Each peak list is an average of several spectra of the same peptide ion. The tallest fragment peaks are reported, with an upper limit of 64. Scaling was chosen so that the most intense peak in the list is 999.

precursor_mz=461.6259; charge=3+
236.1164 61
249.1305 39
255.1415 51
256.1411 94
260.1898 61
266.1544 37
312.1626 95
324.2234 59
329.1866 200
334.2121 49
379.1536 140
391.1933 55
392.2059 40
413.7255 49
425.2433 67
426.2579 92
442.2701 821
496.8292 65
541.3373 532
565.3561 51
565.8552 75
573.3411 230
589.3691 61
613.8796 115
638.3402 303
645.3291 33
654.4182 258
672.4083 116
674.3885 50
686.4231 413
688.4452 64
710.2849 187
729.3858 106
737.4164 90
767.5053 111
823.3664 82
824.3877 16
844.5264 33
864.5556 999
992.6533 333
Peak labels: 329.19 y3 +GPR; 442.27 y4 +I; 541.34 y5 +V; 654.42 y6 +L; 767.51 y7 +L; 864.56 y8 +P; 992.65 y9 +K; 496.83 y9++; 565.36 y10++ +H; 613.88 y11++ +P; 255.14 y2-NH3; 312.16 y3-NH3; 425.24 y4-NH3; 266.15 internal HK; 324.22 internal PLL; 573.34 internal PHKPL; 686.42 internal PHKPLL
Best match: GVPHKPLLVIGPR
Conf.: near certain, 99%
Chemical formula: C65H111N19O14; Intensity explained: 70%; Order taken from the database: G1-V2, G11-R13

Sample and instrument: The sample material stems from Zea mays. Peptides were fragmented with CID.